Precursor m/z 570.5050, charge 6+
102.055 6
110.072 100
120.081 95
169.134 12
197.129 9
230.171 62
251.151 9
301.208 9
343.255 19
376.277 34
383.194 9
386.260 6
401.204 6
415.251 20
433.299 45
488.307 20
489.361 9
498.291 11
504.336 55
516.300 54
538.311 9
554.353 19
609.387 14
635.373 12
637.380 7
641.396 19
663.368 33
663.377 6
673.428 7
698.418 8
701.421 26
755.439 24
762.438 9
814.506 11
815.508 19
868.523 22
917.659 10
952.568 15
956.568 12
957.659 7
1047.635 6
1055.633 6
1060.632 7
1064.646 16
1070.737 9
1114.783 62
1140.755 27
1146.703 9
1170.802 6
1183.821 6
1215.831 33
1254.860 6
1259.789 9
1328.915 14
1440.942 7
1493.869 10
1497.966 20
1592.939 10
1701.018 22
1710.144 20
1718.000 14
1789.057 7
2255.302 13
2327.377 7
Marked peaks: 376.277 [y1 +K[TMT6plex]] | 433.299 [y2 +G] | 504.336 [y3 +A] | 641.396 [y4 +H] | 698.418 [y5 +G] | 755.439 [y6 +G] | 868.523 [y7 +I] | 1064.646 [y9 +PV] | 1701.018 [y15] | 301.208 [b1 +[TMT6plex]-A] | 415.251 [b2 +N] | 516.300 [b3 +T] | 663.368 [b4 +F] | 762.438 [b5 +V] | 1718.000 [b12] | 2255.302 [b17] | 1493.869 [y25-NH3^2] | 498.291 [b3-H2O] | 488.307 [a3] | 635.373 [a4] | 169.134 [internal VP-CO] | 197.129 [internal VP] | 383.194 [internal GLDP] | 538.311 [internal PARVN] | 637.380 [internal PARVNV] | 102.055 [E immonium] | 110.072 [H immonium] | 120.081 [F immonium] | 230.171 [whole tag]
Candidate: [TMT6plex]-ANTFVAELK[TMT6plex]GLDPARVNVPVIGGHAGK[TMT6plex]
Confidence in the match: 99%
Mods: a TMT 6/10/11-plex tag on the N-terminus, a TMT 6/10/11-plex tag on K9 and a TMT 6/10/11-plex tag on K27
Formula: C146[13C]12H260N39[15N]3O41
Share of listed intensity explained: 62%
Bonds covered: 15 of 26
Source protein: Malate dehydrogenase, mitochondrial (MDH2, P40926)
Residues: 177-203
Measured neutral mass: 3416.986 Da
Residues whose order the peaks leave open: A6-D12, P13-N17, P19-V20

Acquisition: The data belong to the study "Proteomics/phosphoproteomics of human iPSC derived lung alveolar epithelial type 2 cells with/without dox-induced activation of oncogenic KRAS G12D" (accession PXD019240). The origin of the sample is Homo sapiens. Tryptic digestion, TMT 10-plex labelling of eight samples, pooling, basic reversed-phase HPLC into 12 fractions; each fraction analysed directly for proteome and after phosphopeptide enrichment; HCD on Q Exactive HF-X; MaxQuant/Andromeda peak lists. Sample details: strain: iPSC line with NKX2-1 GFP and SFTPC tdTomato reporters; material: iPSC-derived alveolar epithelial type 2 cells; genotype: doxycycline-inducible KRAS G12D in AAVS1; extract: whole proteome; tmt mix: doxycycline vs vehicle. The protease here was trypsin. Recorded on Q Exactive HF-X. The software merged each recognised isotope cluster into one peak at charge 1.